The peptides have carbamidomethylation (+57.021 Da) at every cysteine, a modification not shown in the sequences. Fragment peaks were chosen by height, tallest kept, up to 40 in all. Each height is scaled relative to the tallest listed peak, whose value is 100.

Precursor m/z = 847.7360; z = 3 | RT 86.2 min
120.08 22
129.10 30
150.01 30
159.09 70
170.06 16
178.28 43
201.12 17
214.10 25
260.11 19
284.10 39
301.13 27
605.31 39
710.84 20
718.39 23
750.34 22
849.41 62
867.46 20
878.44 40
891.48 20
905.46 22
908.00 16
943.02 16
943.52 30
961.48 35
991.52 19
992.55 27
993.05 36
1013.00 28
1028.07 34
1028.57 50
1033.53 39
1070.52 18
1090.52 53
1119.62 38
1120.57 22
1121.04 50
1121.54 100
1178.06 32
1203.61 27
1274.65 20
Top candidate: WNTDNTLGTEIAIEDQICQGLK, carrying a sodium ion in place of a proton (+21.982 Da) at an undetermined site
Certainty: fairly high
Protein: Non-selective voltage-gated ion channel VDAC2 (VDAC2, P45880)
Protein positions: 86-107
Measured neutral mass: 2540.186 Da
Annotation:
| m/z | ion |
|---|---|
| 605.31 | y5 |
| 718.39 | y6 |
| 961.48 | y8 |
| 1090.52 | y9 |
| 1203.61 | y10 |
| 1274.65 | y11 |
| 905.46 | y16^2 |
| 1013.00 | y18^2 |
| 1070.52 | y19^2 |
| 1121.04 | y20^2 |
| 1178.06 | y21^2 |
| 301.13 | b2 |
| 129.10 | y1-H2O |
| 284.10 | b2-NH3 |
| 159.09 | immonium W |
| 1121.54 | y20^2+i |

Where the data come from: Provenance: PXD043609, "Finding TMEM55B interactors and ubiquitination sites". organism=Homo sapiens. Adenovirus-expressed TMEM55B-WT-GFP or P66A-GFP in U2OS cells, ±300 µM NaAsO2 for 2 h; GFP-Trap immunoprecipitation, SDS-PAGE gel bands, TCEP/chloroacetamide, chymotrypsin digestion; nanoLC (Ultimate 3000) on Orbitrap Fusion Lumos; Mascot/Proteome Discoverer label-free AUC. Recorded for this sample: strain: U2OS; material: cells; genotype: overexpression of TMEM55B-GFP; extract: GFP immunoprecipitation, gel bands. Fragmentation: HCD; instrument: Orbitrap Fusion Lumos.